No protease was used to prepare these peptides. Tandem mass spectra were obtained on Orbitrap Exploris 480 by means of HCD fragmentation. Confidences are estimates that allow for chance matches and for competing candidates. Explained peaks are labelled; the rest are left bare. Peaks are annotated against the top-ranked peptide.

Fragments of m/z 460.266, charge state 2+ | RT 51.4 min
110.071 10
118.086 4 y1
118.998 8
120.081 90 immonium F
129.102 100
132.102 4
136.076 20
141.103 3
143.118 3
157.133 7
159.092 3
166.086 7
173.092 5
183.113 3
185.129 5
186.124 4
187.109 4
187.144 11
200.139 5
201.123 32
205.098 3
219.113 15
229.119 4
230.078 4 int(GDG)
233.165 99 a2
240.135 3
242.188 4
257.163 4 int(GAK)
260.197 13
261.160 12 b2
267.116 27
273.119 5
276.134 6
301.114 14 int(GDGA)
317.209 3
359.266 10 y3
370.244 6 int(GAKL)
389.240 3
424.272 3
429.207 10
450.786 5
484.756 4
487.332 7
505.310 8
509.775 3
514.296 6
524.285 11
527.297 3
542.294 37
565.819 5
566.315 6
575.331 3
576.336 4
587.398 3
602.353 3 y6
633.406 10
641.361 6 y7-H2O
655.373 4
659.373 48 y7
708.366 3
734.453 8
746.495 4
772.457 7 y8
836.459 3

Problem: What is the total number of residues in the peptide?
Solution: Residue count: 9.

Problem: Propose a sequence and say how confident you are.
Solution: FIGDGAKLV (confident, 99%)